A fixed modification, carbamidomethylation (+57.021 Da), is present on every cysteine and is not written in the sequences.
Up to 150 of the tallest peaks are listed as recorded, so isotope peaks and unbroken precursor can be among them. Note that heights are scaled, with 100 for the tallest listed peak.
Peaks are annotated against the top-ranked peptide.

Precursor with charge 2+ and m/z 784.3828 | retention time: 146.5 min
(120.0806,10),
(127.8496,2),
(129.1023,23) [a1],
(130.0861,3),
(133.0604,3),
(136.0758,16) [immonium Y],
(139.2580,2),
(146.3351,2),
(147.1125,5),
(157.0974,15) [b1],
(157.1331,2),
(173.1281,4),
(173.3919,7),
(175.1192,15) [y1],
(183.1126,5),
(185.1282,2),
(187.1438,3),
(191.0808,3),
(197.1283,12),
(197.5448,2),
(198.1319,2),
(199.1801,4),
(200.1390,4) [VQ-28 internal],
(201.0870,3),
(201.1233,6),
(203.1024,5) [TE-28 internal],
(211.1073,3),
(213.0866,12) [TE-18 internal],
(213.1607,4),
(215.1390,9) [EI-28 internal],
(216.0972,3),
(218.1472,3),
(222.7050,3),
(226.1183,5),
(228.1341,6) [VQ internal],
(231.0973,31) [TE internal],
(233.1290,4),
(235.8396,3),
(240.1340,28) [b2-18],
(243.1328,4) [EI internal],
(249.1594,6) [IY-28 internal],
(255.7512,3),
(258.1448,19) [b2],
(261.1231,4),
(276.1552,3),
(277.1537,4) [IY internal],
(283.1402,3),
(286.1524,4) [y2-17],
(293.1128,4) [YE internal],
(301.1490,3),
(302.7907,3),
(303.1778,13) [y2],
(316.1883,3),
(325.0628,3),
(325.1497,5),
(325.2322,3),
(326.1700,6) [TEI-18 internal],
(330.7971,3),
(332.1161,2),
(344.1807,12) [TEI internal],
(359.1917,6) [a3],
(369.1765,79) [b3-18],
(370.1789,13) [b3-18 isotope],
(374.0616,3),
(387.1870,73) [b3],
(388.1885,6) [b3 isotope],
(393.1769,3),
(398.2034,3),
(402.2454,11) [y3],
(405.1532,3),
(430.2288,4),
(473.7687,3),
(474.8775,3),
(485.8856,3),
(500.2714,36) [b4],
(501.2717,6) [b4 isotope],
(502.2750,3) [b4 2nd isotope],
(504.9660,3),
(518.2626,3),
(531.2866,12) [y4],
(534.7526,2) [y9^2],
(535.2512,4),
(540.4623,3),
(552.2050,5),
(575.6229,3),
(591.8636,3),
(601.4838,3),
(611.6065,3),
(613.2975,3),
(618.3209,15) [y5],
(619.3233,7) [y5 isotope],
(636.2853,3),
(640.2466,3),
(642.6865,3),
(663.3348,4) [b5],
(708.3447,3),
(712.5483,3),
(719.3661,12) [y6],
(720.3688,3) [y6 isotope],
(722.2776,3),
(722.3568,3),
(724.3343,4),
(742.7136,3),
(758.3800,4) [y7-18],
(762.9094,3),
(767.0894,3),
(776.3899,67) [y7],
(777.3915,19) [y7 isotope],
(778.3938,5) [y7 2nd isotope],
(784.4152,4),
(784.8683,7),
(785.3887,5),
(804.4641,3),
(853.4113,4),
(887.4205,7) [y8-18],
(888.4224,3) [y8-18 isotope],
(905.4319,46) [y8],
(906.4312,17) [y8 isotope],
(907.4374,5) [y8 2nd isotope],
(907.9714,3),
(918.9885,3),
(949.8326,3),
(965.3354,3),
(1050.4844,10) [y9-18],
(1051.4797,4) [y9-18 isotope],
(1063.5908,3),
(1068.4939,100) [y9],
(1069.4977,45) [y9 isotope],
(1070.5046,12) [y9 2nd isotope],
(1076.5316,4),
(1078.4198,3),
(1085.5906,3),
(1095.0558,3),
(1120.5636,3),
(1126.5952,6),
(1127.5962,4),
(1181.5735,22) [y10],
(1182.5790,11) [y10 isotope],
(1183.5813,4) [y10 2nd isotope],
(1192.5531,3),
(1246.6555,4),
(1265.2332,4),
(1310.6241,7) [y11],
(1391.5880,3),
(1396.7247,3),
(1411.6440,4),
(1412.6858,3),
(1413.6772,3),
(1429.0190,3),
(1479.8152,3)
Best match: (carb)-ITEIYEGTSEVQR (confidence 0.90)
PTMs: carbamylation on the N-terminus | Formula: C66H106N18O26 | Calculated mass: 1566.7526 Da | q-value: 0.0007 | Measured neutral mass: 1566.751 Da | Stretches of unproven order: none

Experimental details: Label-free metaproteomics of stool microbes from healthy volunteers and ulcerative colitis patients, run in parallel with 16S rRNA sequencing, to find proteins differing between the groups. A subset of samples was also enriched with a biotinylated fluorophosphonate probe to profile active serine hydrolases. The sample: organism: human gut microbiota; material: fecal microbes (stool). Proteins were digested with trypsin. These are HCD spectra acquired on Orbitrap Fusion.